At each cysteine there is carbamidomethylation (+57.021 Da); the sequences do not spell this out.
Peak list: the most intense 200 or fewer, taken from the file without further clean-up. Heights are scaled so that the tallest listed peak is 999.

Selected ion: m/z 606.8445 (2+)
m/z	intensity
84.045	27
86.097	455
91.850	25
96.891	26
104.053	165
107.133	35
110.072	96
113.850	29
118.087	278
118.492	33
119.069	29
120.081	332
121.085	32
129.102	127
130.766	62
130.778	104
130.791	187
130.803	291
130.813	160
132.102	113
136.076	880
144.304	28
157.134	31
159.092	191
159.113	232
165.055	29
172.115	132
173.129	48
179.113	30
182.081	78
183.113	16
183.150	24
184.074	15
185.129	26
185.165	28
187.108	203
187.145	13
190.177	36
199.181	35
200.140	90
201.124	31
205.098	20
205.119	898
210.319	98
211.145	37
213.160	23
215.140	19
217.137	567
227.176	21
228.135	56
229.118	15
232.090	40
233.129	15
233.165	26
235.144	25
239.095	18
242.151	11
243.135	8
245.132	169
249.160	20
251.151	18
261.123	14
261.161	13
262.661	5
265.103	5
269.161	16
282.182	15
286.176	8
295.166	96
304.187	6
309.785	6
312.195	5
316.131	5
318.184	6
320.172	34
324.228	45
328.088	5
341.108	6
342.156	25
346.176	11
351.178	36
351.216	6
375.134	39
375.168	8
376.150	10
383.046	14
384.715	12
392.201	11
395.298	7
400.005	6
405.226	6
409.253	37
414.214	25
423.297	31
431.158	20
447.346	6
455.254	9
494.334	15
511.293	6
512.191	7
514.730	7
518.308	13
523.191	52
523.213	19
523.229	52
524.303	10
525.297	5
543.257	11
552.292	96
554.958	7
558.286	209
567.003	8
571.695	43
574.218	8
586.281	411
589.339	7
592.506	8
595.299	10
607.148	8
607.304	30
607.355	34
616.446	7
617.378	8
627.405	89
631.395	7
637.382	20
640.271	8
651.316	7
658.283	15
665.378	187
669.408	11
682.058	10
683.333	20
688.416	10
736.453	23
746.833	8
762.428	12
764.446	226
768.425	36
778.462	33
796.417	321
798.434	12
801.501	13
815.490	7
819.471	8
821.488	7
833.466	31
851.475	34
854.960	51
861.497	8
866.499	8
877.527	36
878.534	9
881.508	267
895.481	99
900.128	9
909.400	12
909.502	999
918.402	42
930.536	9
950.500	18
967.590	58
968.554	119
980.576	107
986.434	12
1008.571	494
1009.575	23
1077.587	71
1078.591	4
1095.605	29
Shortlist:
- MLFGHPLLVSV, 99%
Mods: none
Chemical formula: C58H93N13O13S
Error: +0.7 ppm
Share of listed intensity explained: 55%
Bonds covered: 8 of 10
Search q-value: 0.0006
Organism: Homo sapiens
Observed mass: 1211.674 Da
Stretches of unproven order: M1-L2, G4-H5
Fragment annotation:
- b8, 909.502
- y2, 205.119
- a2, 217.137
- b9, 1008.571
- imm. L/I, 86.097
- b5, 586.281
- imm. F, 120.081
- b7, 796.417
- y1, 118.087
- a8, 881.508
- a5, 558.286
- y2-H2O, 187.108
- b2, 245.132
- imm. M, 104.053
- y9, 968.554
- a9, 980.576
- imm. H, 110.072
- y6, 627.405
- b10-H2O, 1077.587
- int. PLL, 324.228
- int. PL, 211.145
- a7, 768.425
- int. LL-CO, 199.181
- imm. F iso1, 121.085
- int. PLLV, 423.297
- b10, 1095.605
- int. LV-CO, 185.165
- int. LF-CO, 233.165
- int. FGH, 342.156
- int. PL-CO, 183.150
- int. LV, 213.160
- b9 iso1, 1009.575
- int. LL, 227.176
- b6, 683.333
- int. FG, 205.098
- int. LF, 261.161
- b3, 392.201
- b8++, 455.254
- y3-H2O, 286.176
- y8, 821.488
- int. LFG, 318.184
- y3, 304.187
- int. GHPL, 405.226
- b10-H2O iso1, 1078.591

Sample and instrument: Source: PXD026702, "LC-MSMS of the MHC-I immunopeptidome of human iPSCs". Sample source (organism): Homo sapiens. Experimental condition: strain: Fibro-iPSC; material: cells; treatment: interferon gamma; dose: 40 ng/mL; time: 72 hours; extract: MHC class I immunoprecipitation (W6/32). Protease treatment was omitted before the peptides were measured. Acquisition instrument: Q Exactive HF.